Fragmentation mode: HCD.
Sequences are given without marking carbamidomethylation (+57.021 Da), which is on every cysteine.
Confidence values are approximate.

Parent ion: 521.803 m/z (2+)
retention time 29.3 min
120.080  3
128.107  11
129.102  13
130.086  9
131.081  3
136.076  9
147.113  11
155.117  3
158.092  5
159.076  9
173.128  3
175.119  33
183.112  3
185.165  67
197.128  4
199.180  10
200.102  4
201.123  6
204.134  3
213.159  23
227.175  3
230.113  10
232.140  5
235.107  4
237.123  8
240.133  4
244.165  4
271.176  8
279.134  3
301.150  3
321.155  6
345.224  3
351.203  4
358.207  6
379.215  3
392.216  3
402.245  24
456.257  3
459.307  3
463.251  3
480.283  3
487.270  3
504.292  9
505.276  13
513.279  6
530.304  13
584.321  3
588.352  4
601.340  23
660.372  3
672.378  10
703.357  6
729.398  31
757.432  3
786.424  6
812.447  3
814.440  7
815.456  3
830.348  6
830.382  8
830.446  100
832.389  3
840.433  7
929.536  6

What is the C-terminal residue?
The residue is arginine (R).

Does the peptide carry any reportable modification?
No, none to report.

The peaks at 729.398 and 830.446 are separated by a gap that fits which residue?
The separation is 101.048, consistent with threonine (T) at residue mass 101.048.

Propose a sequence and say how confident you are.
LVTGAAQGIGR
Reliability: 99%

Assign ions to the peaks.
y_1 +R at 175.119, y_2 +G at 232.140, y_3 +I at 345.224, y_4 +G at 402.245, y_5 +Q at 530.304, y_6 +A at 601.340, y_7 +A at 672.378, y_8 +G at 729.398, y_9 +T at 830.446, b_2 +LV at 213.159, y_1-NH3 at 158.092, y_5-NH3 at 513.279, y_10-H2O(2+) at 456.257, a_2 at 185.165, internal-TG-CO at 131.081, internal-TG at 159.076, internal-VT-CO at 173.128, internal-VT-H2O at 183.112, internal-AQ at 200.102, internal-VT at 201.123, internal-TGA at 230.113, internal-TGAA at 301.150

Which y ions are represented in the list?
y1, y2, y3, y4, y5, y6, y7, y8 and y9.

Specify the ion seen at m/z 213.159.
m/z 213.159 is assigned as b_2, that is, the first 2 residues (LV), charge 1+.